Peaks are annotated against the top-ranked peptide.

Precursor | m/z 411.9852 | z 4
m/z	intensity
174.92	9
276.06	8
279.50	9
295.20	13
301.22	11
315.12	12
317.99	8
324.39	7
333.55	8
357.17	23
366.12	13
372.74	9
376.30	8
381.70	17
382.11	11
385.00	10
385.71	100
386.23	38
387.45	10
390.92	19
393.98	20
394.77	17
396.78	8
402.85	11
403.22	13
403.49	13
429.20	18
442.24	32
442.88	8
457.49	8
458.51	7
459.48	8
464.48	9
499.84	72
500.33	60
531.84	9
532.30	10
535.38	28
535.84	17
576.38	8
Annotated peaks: y7++ (385.71); y8++ (442.24); y9++ (499.84); y10++ (535.38); b2 (276.06); b6 (576.38); b7++ (324.39); b8++ (381.70)
Proposed peptides: {"FKAGATADLGVSVRPR": 0.99}
Modified residues: none | Chemical formula: C72H121N23O21 | Theoretical neutral mass: 1643.9107 Da | Share of listed intensity explained: 38% | Bonds covered: 5 of 15 | Protein: tRNA N6-adenosine threonylcarbamoyltransferase (tsaD, Q8XBK3) | Residues: 313-328 | Protein's organism: Escherichia coli | Observed mass: 1643.912 Da | Stretches of unproven order: F1-K2, A3-T6, G10-R16

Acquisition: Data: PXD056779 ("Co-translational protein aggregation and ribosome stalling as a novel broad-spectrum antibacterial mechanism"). The specimen is from Escherichia coli. Experimental condition: material: cells. Proteins were proteolysed with trypsin. The instrument in this experiment was LTQ Orbitrap Elite. Fragment tolerance: 0.5 m/z.